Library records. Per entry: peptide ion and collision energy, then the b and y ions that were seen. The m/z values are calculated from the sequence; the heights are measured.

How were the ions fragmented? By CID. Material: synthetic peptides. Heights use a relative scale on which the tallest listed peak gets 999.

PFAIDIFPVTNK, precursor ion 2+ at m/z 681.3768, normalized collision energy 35
245.128 260 (b2)
261.156 50 (y2)
316.166 529 (b3)
362.203 130 (y3)
429.250 220 (b4)
461.272 30 (y4)
523.798 20 (y9²⁺)
544.277 440 (b5)
558.325 709 (y5)
559.316 190 (y10²⁺)
632.850 40 (y11²⁺)
657.361 310 (b6)
705.393 759 (y6)
804.429 270 (b7)
818.477 490 (y7)
901.482 30 (b8)
933.504 999 (y8)
1000.550 90 (b9)
1046.588 380 (y9)
1101.598 40 (b10)
1117.625 579 (y10)
1215.641 20 (b11)
1264.694 70 (y11)

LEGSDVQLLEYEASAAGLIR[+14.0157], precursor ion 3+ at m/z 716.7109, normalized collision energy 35
243.134 40 (b2)
302.219 160 (y2)
386.737 20 (y8²⁺)
387.187 20 (b4)
415.303 130 (y3)
451.259 20 (y9²⁺)
472.324 999 (y4)
502.214 20 (b5)
532.790 70 (y10²⁺)
543.361 819 (y5)
597.312 60 (y11²⁺)
601.283 120 (b6)
614.398 320 (y6)
653.854 70 (y12²⁺)
701.430 340 (y7)
710.396 10 (y13²⁺)
729.341 90 (b7)
772.468 120 (y8)
774.425 60 (y14²⁺)
842.425 110 (b8)
881.473 20 (y16²⁺)
901.510 40 (y9)
924.989 90 (y17²⁺)
953.499 190 (y18²⁺)
955.509 190 (b9)
1064.573 20 (y10)
1084.552 230 (b10)
1247.615 70 (b11)
1376.658 40 (b12)
1447.695 10 (b13)

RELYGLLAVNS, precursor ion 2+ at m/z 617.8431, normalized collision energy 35
220.093 210 (y2)
286.151 20 (b2)
319.161 110 (y3)
390.198 200 (y4)
399.235 80 (b3)
423.248 80 (b7²⁺)
458.766 549 (b8²⁺)
503.282 260 (y5)
508.300 999 (b9²⁺)
562.298 250 (b4)
565.322 450 (b10²⁺)
673.388 60 (y7)
732.404 340 (b6)
836.451 50 (y8)
845.488 579 (b7)
916.525 669 (b8)
949.535 20 (y9)
1015.594 999 (b9)

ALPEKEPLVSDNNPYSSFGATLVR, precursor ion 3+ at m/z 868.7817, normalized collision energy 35
274.187 43 (y2)
387.271 130 (y3)
488.319 304 (y4)
489.287 87 (b9²⁺)
559.356 217 (y5)
590.316 87 (b11²⁺)
599.317 521 (y11²⁺)
616.378 825 (y6)
656.338 87 (y12²⁺)
668.361 217 (b6)
704.359 565 (b13²⁺)
713.360 43 (y13²⁺)
752.886 87 (b14²⁺)
763.446 478 (y7)
765.414 43 (b7)
770.873 43 (y14²⁺)
814.389 695 (y15²⁺)
834.417 348 (b15²⁺)
850.478 608 (y8)
878.498 130 (b8)
921.449 130 (b17²⁺)
937.510 608 (y9)
968.992 348 (y18²⁺)
977.567 608 (b9)
994.984 217 (b18²⁺)
1023.494 130 (b19²⁺)
1033.513 87 (y19²⁺)
1059.013 261 (b20²⁺)
1064.599 87 (b10)
1097.561 87 (y20²⁺)
1100.573 261 (y10)
1109.537 174 (b21²⁺)
1166.079 174 (b22²⁺)
1179.626 130 (b11)
1197.626 999 (y11)
1210.608 869 (y22²⁺)
1215.613 217 (b23²⁺)
1293.668 87 (b12)
1311.669 43 (y12)
1407.711 348 (b13)

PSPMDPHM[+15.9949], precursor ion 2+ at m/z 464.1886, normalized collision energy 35
166.053 110 (y1)
185.092 90 (b2)
303.112 10 (y2)
372.146 300 (y6²⁺)
381.666 40 (b7²⁺)
400.165 999 (y3)
413.185 20 (b4)
415.662 40 (y7²⁺)
515.192 10 (y4)
528.212 849 (b5)
646.232 10 (y5)
743.285 290 (y6)
762.324 90 (b7)
830.317 10 (y7)